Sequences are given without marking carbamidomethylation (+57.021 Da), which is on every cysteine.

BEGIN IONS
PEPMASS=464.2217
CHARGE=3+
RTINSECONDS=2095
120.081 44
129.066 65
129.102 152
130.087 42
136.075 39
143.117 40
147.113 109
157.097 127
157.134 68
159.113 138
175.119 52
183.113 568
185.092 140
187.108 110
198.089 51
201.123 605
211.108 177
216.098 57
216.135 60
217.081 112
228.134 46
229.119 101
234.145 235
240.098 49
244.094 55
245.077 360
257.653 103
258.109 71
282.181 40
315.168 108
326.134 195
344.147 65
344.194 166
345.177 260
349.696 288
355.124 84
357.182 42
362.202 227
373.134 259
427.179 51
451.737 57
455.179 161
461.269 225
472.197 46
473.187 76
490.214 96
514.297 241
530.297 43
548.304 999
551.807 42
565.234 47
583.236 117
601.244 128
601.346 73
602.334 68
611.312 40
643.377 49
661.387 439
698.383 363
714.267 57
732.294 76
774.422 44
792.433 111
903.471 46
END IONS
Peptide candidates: unassigned
Precursor neutral mass: 1389.643 Da

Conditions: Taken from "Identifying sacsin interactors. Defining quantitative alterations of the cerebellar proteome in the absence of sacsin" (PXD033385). Species in the dataset: Homo sapiens and Mus musculus. Conditions of this sample: strain: C57BL/6; material: cerebellum; genotype: Sacs knockout; extract: whole tissue lysate (8 M urea); method: Orbitrap Exploris 480. Protein cleavage by trypsin. Note that fragmentation was by HCD.